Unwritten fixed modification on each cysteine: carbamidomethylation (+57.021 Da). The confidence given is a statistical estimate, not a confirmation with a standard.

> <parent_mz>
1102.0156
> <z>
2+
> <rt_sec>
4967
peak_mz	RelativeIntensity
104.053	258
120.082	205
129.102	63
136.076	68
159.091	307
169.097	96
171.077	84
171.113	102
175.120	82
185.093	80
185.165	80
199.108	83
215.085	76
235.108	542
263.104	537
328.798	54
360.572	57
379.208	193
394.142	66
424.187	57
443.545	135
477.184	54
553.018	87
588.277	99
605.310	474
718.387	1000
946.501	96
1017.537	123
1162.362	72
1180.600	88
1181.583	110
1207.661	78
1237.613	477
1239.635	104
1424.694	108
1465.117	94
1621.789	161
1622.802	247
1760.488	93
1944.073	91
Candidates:
  DFMTSPTWGYALDLPEGFR, very high
Modified residues: none
Molecular formula: C102H143N23O30S
Mass error: +3.4 ppm
Matched intensity: 78%
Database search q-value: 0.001
Precursor neutral mass: 2202.017 Da
Termini: one end was not made by the enzyme
Stretches of unproven order: D1-F2, T4-S5, P6-W8, L12-D13, P15-E16, G17-F18
Fragment assignments: 104.053 is imm(M), 120.082 is imm(F), 136.076 is imm(Y), 159.091 is imm(W), 171.113 is PT-CO internal, 175.120 is y1, 185.093 is SP internal, 199.108 is PT internal, 235.108 is a2, 263.104 is b2, 379.208 is y3, 394.142 is b3, 477.184 is b4-H2O, 588.277 is y5-NH3, 605.310 is y5, 718.387 is y6, 946.501 is y8, 1017.537 is y9, 1180.600 is y10, 1237.613 is y11, 1621.789 is y14, 1622.802 is y14 iso1

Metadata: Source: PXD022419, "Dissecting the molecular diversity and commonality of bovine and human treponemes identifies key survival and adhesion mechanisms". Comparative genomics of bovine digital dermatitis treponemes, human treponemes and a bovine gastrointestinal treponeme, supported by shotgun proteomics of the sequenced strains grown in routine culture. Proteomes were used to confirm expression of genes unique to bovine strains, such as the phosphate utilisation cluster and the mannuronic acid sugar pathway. The sample: material: cell pellet. The digesting enzyme was trypsin. Instrument = Q Exactive.